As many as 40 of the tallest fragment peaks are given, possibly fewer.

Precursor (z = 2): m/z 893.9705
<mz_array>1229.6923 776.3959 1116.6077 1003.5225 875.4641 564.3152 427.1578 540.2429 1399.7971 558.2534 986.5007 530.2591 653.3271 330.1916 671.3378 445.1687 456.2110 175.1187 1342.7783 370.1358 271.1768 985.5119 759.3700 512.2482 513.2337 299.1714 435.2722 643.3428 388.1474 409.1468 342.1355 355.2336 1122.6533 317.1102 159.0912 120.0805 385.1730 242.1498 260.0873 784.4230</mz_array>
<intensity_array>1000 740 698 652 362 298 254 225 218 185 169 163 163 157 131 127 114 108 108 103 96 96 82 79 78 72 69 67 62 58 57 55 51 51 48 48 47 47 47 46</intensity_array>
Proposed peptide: SGDGAGILIQVPDEFLR
Estimated confidence: secure
Precursor error: +0.2 ppm; Matched intensity: 90%; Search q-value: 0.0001; Source protein: Glutamate synthase [NADPH] large chain (gltB, P96218); Species: Mycobacterium tuberculosis; Measured neutral mass: 1785.926 Da
Assigned peaks: imm(F) at 120.0805, y1 at 175.1187, int(IQ) at 242.1498, b3 at 260.0873, y2-NH3 at 271.1768, int(GAGI) at 299.1714, b4 at 317.1102, int(LIQ) at 355.2336, b5-H2O at 370.1358, b5 at 388.1474, b6-H2O at 427.1578, y3 at 435.2722, b6 at 445.1687, a7 at 530.2591, b7-H2O at 540.2429, b7 at 558.2534, y4 at 564.3152, a8 at 643.3428, b8-H2O at 653.3271, b8 at 671.3378, y6-NH3 at 759.3700, y6 at 776.3959, b9 at 784.4230, y7 at 875.4641, y8-H2O at 985.5119, y8-NH3 at 986.5007, y8 at 1003.5225, y9 at 1116.6077, y10 at 1229.6923, y11 at 1342.7783, y12 at 1399.7971

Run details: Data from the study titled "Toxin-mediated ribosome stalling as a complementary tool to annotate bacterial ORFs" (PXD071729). Source organism: Mycobacterium tuberculosis H37Rv. Digest: trypsin. The data come from Orbitrap Eclipse.